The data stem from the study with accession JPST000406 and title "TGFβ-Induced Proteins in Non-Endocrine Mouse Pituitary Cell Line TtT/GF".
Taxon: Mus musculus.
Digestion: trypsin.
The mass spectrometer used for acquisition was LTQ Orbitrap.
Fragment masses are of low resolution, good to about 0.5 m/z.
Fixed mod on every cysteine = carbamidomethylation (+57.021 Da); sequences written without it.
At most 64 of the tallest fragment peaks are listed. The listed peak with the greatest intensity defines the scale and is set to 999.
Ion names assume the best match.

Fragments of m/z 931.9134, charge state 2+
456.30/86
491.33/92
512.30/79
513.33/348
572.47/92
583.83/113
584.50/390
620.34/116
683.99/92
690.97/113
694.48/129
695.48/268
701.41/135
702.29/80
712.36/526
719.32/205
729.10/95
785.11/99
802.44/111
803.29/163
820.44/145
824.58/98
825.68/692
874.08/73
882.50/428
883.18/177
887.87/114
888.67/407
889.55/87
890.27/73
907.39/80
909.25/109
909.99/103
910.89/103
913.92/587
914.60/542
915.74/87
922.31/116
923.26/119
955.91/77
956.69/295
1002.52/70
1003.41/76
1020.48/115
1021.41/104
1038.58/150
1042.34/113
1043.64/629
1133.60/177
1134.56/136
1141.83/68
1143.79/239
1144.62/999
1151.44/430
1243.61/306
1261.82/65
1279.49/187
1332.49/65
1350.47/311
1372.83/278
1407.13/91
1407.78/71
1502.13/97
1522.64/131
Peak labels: 456.30: y(4), 513.33: y(5) +G, 584.50: y(6) +A, 712.36: y(7) +Q, 825.68: y(8) +I, 956.69: y(9) +M, 1043.64: y(10) +S, 1144.62: y(11) +T, 1243.61: y(12) +V, 1372.83: y(13) +E, 491.33: b(4), 620.34: b(5) +E, 719.32: b(6) +V, 820.44: b(7) +T, 907.39: b(8) +S, 1038.58: b(9) +M, 1151.44: b(10) +I, 1279.49: b(11) +Q, 1350.47: b(12) +A, 1407.78: b(13) +G, 1522.64: b(14) +D, 694.48: y(7)-H2O, 695.48: y(7)-NH3, 701.41: b(6)-H2O, 802.44: b(7)-H2O, 803.29: b(7)-NH3, 890.27: b(8)-NH3, 1020.48: b(9)-H2O, 1133.60: b(10)-H2O, 1261.82: b(11)-H2O, 1332.49: b(12)-H2O, 923.26: p-H2O^2, 1134.56: b(10)-H2O+i
First choice: CSNEEVTSMIQAGDTSK(+6) - 99%
Molecular formula: C66[13C]6H121N21O32S2
Monoisotopic mass: 1861.8129 Da
Bonds covered: 11 of 16
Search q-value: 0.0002
From protein: Inverted formin-2 (Inf2, Q0GNC1)
Location: 683-699
Organism: Mus musculus
Order taken from the database: C1-E4, T15-K17